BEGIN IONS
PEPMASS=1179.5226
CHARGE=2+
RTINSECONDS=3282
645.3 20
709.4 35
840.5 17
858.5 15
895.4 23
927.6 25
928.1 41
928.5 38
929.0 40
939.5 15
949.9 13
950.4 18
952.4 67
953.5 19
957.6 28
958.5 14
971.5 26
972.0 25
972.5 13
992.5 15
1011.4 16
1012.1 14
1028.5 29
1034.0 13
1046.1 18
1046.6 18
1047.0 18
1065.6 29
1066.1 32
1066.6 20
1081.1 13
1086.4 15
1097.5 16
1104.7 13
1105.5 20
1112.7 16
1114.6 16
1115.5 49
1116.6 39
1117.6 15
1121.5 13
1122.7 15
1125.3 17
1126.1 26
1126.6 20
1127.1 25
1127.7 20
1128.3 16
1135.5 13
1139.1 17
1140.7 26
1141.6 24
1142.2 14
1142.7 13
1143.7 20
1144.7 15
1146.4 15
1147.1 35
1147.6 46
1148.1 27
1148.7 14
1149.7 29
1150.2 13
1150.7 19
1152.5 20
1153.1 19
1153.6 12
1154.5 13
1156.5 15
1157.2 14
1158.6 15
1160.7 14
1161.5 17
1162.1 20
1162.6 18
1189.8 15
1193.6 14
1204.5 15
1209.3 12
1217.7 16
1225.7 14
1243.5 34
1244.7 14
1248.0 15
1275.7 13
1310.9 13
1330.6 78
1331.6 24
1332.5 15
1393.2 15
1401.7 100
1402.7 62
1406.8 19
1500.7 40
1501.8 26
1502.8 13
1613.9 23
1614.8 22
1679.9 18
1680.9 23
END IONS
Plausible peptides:
* LTDSPC(cam)ALVASQYGWSGNM(ox)ER	near certain, 98%
Mass error: -4.7 ppm
Residues whose order the peaks leave open: L1-S4, P5-A7, Q12-Y13, S16-R21
Peak annotations: 1401.7 y12; 1330.6 y11; 952.4 y8; 1402.7 y12 13C; 1115.5 y9 or b11; 1500.7 y13; 709.4 y6; 1243.5 y10; 1028.5 b10; 957.6 b9; 971.5 y17^2; 1501.8 y13 13C; 1331.6 y11 13C; 1613.9 y14; 895.4 y7; 1614.8 y14 13C; 1406.8 b13; 953.5 y8 13C; 840.5 b8-H2O; 939.5 b9-H2O; 858.5 b8; 958.5 b9 13C; 1225.7 b12-H2O; 1244.7 y10 13C

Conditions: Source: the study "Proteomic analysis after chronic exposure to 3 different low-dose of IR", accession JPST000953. Sample details: organism: Oryzias latipes; material: whole body. Enzyme used for proteolysis: trypsin. Fragment m/z values are accurate only to about 0.5.